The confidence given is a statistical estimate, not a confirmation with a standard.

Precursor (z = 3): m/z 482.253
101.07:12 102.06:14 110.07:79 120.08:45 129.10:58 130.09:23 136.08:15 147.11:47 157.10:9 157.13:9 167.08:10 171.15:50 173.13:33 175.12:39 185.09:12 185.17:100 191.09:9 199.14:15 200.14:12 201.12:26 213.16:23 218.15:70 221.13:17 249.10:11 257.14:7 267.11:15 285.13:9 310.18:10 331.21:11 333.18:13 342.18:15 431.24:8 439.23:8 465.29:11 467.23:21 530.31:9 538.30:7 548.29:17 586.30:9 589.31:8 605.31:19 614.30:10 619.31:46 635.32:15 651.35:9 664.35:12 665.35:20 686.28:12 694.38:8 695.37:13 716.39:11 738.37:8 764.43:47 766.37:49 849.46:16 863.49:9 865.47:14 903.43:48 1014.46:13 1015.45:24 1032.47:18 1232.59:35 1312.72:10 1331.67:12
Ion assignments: [(147.11, "y_1 +K"), (218.15, "y_2 +A"), (333.18, "y_3 +D"), (619.31, "y_7"), (766.37, "y_8 +F"), (903.43, "y_9 +H"), (1032.47, "y_10 +E"), (1232.59, "y_12 +SL"), (1331.67, "y_13 +V"), (213.16, "b_2 +IV"), (129.10, "y_1-H2O"), (130.09, "y_1-NH3"), (200.14, "y_2-H2O"), (201.12, "y_2-NH3"), (1014.46, "y_10-H2O"), (1015.45, "y_10-NH3"), (185.17, "a_2"), (249.10, "internal EH-H2O"), (257.14, "internal HF-CO"), (267.11, "internal EH"), (285.13, "internal HF"), (467.23, "internal SLEH"), (102.06, "immonium E"), (110.07, "immonium H"), (120.08, "immonium F")]
Proposed peptide: IVSLEHFGASADAK
Confidence in the match: near certain, 99%
Formula: C64H101N17O21; Monoisotopic mass: 1443.7358 Da; Matched intensity: 59%; Backbone bonds with an ion: 9 of 13; Species: Streptomyces rimosus; Neutral mass: 1443.737 Da

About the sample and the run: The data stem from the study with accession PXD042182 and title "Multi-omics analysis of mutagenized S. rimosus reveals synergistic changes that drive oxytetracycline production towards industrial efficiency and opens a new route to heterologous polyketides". Organism(s): Streptomyces rimosus subsp. rimosus. Sample details: material: cells. Protease for the digest: trypsin. The instrument used was Q Exactive HF. Charge deconvolution was applied to those fragments whose charge was readable.